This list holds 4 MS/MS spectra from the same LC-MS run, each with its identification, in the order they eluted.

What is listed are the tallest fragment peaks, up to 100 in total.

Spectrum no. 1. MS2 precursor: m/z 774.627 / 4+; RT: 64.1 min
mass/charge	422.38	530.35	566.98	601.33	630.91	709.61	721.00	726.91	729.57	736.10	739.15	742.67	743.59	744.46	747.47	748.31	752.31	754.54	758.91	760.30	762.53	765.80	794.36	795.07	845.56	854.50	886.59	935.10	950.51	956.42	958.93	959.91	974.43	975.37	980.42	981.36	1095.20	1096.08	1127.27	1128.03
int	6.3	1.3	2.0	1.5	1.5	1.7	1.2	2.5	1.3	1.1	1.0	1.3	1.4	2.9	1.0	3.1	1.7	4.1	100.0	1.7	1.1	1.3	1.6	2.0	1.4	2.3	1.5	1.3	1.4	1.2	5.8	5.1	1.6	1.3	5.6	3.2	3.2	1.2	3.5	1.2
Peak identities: 854.50 is y7, 1127.27 is y18 2+, 422.38 is b6 2+, 566.98 is b8 2+
First choice: [TMT6plex]-GAVRDDC[Carbamidomethyl]EQM[Oxidation]TGLC[Carbamidomethyl]SC[Carbamidomethyl]RPGVAGPK[TMT6plex] [90%]
Source protein: Agrin (Agrn, A2ASQ1)

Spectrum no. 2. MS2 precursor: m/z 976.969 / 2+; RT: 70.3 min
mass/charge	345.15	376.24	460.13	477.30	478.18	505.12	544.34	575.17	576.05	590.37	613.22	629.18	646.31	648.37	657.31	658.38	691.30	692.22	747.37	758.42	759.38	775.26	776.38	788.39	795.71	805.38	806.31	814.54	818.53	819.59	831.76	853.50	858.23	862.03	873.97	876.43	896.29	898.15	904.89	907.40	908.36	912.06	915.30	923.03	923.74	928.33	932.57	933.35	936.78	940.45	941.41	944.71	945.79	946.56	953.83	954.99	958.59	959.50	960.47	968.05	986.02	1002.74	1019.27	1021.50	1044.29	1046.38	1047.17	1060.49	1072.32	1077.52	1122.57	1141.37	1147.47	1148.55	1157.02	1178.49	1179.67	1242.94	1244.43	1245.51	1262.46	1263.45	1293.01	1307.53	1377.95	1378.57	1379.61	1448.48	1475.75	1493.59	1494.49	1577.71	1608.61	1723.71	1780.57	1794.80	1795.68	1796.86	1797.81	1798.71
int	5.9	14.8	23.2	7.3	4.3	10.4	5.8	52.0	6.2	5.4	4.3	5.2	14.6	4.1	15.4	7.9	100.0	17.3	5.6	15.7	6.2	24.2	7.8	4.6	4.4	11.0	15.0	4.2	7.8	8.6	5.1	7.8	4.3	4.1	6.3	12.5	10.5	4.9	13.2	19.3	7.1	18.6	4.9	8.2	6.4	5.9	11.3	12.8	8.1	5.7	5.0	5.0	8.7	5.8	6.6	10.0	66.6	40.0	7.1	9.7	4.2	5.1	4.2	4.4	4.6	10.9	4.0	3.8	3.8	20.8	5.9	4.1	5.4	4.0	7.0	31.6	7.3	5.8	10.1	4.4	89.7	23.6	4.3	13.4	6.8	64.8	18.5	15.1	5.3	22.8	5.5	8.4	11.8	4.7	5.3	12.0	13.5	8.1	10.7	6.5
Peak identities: 376.24 is y1, 505.12 is y2, 691.30 is y4, 806.31 is y5, 907.40 is y6, 1077.52 is y8, 1178.49 is y9, 1307.53 is y10, 1378.57 is y11, 1493.59 is y12, 1608.61 is y13, 345.15 is b1, 460.13 is b2, 575.17 is b3, 646.31 is b4, 775.26 is b5, 876.43 is b6, 933.35 is b7, 1046.38 is b8, 1147.47 is b9, 1262.46 is b10, 1448.48 is b12, 1577.71 is b13, 788.39 is y5-H2O, 1060.49 is y8-NH3, 629.18 is b4-NH3, 858.23 is b6-H2O, 915.30 is b7-H2O, 1244.43 is b10-H2O, 968.05 is parent-H2O 2+, 576.05 is b3 M+1, 692.22 is y4 M+1, 776.38 is b5 M+1, 908.36 is y6 M+1, 1148.55 is b9 M+1, 1179.67 is y9 M+1, 1245.51 is b10-H2O M+1, 1263.45 is b10 M+1, 1379.61 is y11 M+1, 1494.49 is y12 M+1
First choice: [TMT6plex]-DDDAETGLTDGEEK[TMT6plex] [99%]
Source protein: Synaptotagmin-1 (Syt1, P46096)

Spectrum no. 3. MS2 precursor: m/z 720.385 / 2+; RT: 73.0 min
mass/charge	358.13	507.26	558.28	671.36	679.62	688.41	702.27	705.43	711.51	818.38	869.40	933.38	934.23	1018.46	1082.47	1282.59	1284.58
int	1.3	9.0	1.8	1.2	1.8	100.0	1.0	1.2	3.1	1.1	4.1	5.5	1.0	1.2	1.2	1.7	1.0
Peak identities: 507.26 is y2, 558.28 is b3, 671.36 is b4, 818.38 is b5, 933.38 is b6, 711.51 is parent-H2O 2+, 934.23 is b6 M+1
First choice: [TMT6plex]-QAEIM[Oxidation]DMK[TMT6plex] [90%]
Source protein: Charged multivesicular body protein 2a (Chmp2a, Q9DB34)

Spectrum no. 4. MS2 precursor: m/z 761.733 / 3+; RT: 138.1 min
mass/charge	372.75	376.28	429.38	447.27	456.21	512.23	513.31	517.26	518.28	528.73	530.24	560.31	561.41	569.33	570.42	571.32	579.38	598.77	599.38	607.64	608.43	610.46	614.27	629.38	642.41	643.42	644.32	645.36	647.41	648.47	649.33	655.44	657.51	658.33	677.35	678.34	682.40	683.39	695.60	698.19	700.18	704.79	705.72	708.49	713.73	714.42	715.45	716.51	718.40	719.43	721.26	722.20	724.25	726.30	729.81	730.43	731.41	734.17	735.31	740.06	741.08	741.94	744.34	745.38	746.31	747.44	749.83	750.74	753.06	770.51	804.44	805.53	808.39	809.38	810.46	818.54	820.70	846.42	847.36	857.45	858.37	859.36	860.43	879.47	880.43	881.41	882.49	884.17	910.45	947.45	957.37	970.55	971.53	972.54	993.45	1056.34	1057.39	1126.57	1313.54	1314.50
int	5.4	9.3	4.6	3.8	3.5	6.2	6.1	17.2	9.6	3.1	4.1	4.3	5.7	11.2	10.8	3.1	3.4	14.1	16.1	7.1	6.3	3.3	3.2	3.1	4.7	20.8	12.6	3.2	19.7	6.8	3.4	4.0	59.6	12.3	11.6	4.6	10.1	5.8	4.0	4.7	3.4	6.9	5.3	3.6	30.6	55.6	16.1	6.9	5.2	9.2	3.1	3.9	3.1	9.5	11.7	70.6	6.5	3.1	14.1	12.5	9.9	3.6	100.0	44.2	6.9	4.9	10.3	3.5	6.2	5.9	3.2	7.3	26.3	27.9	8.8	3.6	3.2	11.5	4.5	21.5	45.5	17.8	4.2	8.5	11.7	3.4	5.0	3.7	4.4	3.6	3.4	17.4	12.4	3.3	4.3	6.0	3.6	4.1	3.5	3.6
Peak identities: 560.31 is y5, 647.41 is y6, 744.34 is y7, 857.45 is y8, 970.55 is y9, 1126.57 is y11, 517.26 is b3, 614.27 is b4, 858.37 is b6, 1313.54 is b11, 657.51 is b11 2+, 726.30 is y7-H2O, 598.77 is b10-H2O 2+, 713.73 is y14 2+ or b12 2+, 648.47 is y6 M+1, 745.38 is y7 M+1, 859.36 is b6 M+1, 971.53 is y9 M+1, 1314.50 is b11 M+1
First choice: [TMT6plex]-DGDPPM[Oxidation]PTTGVILPSGNTLR [99%]
Source protein: FRY like transcription coactivator (Fryl, F8VQ05)

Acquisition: The sample originates from Mus musculus. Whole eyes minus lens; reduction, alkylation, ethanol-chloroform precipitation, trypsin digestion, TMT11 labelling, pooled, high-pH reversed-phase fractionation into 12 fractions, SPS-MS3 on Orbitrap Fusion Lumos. Protease used: trypsin. Fragment spectra were generated by CID and measured on Orbitrap Fusion Lumos. Fragment m/z values are accurate only to about 0.5.